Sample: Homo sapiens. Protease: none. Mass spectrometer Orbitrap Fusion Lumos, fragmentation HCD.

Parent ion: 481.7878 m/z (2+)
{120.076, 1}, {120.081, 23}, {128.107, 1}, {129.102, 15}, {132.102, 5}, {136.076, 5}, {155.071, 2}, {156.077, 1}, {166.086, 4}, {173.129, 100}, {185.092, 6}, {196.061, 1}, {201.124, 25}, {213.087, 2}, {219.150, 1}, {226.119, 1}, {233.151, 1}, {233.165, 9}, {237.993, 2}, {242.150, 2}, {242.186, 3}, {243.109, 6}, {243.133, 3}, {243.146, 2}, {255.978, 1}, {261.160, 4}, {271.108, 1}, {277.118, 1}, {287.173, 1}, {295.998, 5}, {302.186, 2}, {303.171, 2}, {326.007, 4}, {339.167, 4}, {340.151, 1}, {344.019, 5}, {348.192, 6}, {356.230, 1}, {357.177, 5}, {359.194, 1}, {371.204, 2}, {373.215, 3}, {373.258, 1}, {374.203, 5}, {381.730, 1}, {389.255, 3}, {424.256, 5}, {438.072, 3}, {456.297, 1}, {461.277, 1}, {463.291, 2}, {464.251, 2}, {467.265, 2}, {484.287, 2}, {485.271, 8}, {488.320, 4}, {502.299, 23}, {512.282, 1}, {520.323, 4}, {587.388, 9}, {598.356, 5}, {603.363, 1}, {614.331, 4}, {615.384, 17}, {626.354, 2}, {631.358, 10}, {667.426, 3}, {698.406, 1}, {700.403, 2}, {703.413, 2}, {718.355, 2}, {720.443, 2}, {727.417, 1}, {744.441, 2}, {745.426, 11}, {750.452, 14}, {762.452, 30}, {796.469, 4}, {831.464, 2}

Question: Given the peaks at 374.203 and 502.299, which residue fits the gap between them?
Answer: The two peaks differ by 128.096; this matches lysine (K), residue mass 128.095.

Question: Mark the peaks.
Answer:
- imm. F, 120.081
- y1+, 132.102
- a2+, 173.129
- b2+, 201.124
- internal-LF-CO, 233.165
- y2-H2O+, 242.150
- internal-LK, 242.186
- internal-NQ, 243.109
- y2-NH3+, 243.133
- internal-KN, 243.146
- internal-LF, 261.160
- b3+, 348.192
- internal-LKN, 356.230
- y3-NH3+, 357.177
- internal-KNQ, 371.204
- y6-NH3++, 373.215
- y3+, 374.203
- y6++, 381.730
- internal-FLK, 389.255
- b4+, 461.277
- y4-H2O+, 484.287
- y4-NH3+, 485.271
- y4+, 502.299
- y5-NH3+, 598.356
- y5+, 615.384
- b6+, 703.413
- y6-NH3+, 745.426
- y6+, 762.452

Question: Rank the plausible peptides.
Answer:
* SLFLKNQL | very high

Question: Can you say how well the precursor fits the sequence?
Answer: The error is +1.4 ppm relative to the theoretical m/z of 481.7871.

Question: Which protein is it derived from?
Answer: Phospholipid-transporting ATPase ABCA1 (ABCA1, O95477), residues 1115 to 1122.